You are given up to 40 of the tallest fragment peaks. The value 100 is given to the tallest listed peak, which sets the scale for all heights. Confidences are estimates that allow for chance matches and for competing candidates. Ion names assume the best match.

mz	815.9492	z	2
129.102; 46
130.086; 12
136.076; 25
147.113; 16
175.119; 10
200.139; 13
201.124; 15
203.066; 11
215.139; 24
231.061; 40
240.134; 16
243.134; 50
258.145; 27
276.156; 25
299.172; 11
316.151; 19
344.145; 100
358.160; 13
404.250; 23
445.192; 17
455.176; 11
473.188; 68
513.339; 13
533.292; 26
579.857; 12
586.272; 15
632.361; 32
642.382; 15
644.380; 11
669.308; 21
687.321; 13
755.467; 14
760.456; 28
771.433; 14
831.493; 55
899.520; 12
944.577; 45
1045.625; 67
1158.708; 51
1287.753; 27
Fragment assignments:
| m/z | ion |
|---|---|
| 344.145 | b3 |
| 473.188 | b4 |
| 1045.625 | y9 |
| 831.493 | y7 |
| 1158.708 | y10 |
| 243.134 | LE internal |
| 129.102 | y1-H2O |
| 944.577 | y8 |
| 231.061 | b2 |
| 632.361 | y5 |
| 760.456 | y6 |
| 1287.753 | y11 |
| 258.145 | y2-H2O |
| 533.292 | y4 |
| 276.156 | y2 |
| 215.139 | LT internal |
| 404.250 | y3 |
| 669.308 | b6-H2O |
| 316.151 | a3 |
| 445.192 | a4 |
| 147.113 | y1 |
| 586.272 | b5 |
| 200.139 | AK internal |
| 687.321 | b6 |
| 358.160 | DLE internal |
| 579.857 | y10^2+ |
| 130.086 | y1-NH3 |
| 203.066 | a2 |
| 644.380 | y11^2+ |
| 455.176 | b4-H2O |
Likeliest peptide: DDLELTLAKVEKEK
ID confidence: very high
Formula: C71H123N17O26 | Bonds covered: 12 of 13 | Order taken from the database: none

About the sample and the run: Sample source (organism): Homo sapiens. Recorded for this sample: clinical group: histologically normal; time: fetal; material: heart; extract: basic reversed-phase peptide fractionation; method: basic reversed-phase fractionation, LTQ Orbitrap Elite; fraction: 22. MS2 fragmentation method: HCD.